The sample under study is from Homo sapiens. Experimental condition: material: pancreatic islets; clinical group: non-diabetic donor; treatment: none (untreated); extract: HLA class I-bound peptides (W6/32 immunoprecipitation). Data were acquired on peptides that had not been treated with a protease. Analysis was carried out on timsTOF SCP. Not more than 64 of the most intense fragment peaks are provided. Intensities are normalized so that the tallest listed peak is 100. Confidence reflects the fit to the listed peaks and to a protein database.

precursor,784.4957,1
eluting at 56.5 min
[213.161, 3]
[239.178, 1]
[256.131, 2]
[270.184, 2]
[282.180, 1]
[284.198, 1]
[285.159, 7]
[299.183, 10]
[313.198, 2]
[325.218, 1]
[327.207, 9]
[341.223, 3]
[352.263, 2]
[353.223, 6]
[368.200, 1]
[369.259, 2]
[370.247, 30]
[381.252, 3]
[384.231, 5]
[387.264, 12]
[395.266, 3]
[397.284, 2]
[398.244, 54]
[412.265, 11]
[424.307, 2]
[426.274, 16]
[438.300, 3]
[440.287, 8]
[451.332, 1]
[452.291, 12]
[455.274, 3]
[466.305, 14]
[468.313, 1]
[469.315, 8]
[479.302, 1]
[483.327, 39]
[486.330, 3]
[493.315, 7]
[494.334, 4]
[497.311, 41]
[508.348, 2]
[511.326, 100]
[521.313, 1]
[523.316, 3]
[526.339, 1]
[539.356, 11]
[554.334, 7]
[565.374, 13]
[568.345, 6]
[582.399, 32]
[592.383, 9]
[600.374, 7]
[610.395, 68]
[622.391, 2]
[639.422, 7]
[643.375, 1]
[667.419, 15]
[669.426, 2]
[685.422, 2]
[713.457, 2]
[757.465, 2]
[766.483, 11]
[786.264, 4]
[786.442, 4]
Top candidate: ALGGVLVGV - 70% / VQAVVLGV - 20% / AVIGGVLGV - 5%
Different peptides fit this precursor.
Matched peaks, assuming the first: 511.326 -> b6, 610.395 -> b7, 398.244 -> b5, 483.327 -> a6, 582.399 -> a7, 370.247 -> a5, 667.419 -> b8, 387.264 -> y4, 766.483 -> prec-H2O, 592.383 -> b7-H2O, 327.207 -> LGGV internal, 493.315 -> b6-H2O, 600.374 -> y7, 639.422 -> a8, 486.330 -> y5, 213.161 -> VL internal, 270.184 -> GVL internal, 713.457 -> y8